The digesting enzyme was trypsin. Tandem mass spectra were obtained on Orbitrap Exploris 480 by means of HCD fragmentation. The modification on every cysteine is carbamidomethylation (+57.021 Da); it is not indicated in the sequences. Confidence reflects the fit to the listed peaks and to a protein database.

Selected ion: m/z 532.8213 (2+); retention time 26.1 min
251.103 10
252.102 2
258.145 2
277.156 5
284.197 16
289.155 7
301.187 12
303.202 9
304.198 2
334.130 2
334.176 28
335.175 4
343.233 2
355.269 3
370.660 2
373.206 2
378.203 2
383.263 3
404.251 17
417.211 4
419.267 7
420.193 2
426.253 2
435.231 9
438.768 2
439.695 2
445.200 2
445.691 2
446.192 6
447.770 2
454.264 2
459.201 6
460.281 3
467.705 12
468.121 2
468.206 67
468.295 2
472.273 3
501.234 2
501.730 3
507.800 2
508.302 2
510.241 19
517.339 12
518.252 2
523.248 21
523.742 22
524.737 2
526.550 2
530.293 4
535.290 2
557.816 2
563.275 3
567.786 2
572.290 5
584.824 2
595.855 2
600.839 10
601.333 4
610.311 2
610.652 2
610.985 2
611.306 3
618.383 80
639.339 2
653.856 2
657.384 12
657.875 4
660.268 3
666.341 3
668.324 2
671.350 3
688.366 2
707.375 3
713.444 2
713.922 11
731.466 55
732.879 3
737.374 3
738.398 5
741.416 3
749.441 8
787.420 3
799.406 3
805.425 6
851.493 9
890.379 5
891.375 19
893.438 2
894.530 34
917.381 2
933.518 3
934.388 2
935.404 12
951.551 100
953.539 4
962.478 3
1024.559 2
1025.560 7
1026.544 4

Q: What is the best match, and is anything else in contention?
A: IGYITITGVK
Confidence: high, 99%

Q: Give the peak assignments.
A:
- 951.551: y9
- 618.383: y6
- 731.466: y7
- 894.530: y8
- 334.176: b3
- 404.251: y4
- 517.339: y5
- 303.202: y3
- 277.156: int. YI
- 530.293: b5-H2O
- 373.206: int. TITG
- 378.203: int. YIT
- 258.145: int. TGV
- 447.770: y8^2